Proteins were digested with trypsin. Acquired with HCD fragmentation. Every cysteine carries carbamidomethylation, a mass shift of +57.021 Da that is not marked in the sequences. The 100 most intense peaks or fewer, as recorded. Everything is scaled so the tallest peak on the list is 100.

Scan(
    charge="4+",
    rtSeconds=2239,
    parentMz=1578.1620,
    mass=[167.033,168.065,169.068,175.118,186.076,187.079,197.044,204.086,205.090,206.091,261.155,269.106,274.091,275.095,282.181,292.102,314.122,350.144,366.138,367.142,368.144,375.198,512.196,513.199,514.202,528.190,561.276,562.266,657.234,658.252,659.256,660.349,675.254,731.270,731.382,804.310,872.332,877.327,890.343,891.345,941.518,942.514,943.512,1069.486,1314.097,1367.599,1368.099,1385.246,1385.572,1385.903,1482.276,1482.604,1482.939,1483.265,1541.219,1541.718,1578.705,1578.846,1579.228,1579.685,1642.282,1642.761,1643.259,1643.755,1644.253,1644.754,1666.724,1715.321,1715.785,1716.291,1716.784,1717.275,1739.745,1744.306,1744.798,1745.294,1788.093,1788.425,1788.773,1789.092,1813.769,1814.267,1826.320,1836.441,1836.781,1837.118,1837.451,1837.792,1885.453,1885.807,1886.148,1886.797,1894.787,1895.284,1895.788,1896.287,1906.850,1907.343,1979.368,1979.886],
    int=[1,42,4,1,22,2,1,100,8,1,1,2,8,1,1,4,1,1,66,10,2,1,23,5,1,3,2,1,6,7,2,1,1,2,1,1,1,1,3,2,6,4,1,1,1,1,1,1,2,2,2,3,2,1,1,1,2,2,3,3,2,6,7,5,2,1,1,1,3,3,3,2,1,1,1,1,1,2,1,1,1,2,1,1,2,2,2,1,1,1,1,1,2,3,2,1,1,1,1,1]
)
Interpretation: no confident match
Measured neutral mass: 6308.619 Da